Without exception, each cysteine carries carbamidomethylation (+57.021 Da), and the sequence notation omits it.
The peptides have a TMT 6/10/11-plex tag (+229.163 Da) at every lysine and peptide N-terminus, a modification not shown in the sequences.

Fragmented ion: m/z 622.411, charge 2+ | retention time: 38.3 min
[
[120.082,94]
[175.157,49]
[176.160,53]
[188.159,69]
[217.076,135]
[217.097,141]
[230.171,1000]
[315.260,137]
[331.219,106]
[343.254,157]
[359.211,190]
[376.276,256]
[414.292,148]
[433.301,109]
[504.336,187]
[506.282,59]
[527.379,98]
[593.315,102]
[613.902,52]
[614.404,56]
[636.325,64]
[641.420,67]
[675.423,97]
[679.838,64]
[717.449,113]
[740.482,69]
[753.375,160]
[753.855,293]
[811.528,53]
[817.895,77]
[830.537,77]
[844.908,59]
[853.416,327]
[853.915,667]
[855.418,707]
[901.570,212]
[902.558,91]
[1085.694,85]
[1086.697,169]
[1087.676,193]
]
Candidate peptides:
#1 IALNVAGK (prob. 99%)
Modified residues: only the fixed ones; Calculated monoisotopic mass: 1242.8066 Da; Share of listed intensity explained: 41%; Backbone bonds with an ion: 7 of 7; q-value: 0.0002; Organism: Rattus norvegicus
Annotation: [(376.276, "y1 +K"), (433.301, "y2 +G"), (504.336, "y3 +A"), (717.449, "y5 +NV"), (830.537, "y6 +L"), (901.570, "y7 +A"), (343.254, "b1 +I"), (414.292, "b2 +A"), (527.379, "b3 +L"), (641.420, "b4 +N"), (740.482, "b5 +V"), (811.528, "b6 +A"), (315.260, "a1"), (613.902, "precursor-NH3²⁺"), (230.171, "intact tag"), (614.404, "precursor-NH3²⁺ 13C")]

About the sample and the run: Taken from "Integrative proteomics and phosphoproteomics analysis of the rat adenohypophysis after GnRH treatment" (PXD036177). Sample origin: Rattus norvegicus. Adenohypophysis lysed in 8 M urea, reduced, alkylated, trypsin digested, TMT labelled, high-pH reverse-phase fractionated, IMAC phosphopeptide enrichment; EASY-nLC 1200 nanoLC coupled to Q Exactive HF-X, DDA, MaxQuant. The sample: material: adenohypophysis; multiplexed conditions: negative control and GnRH (gonadorelin) treated. enzyme=trypsin. Peptides were fragmented with HCD.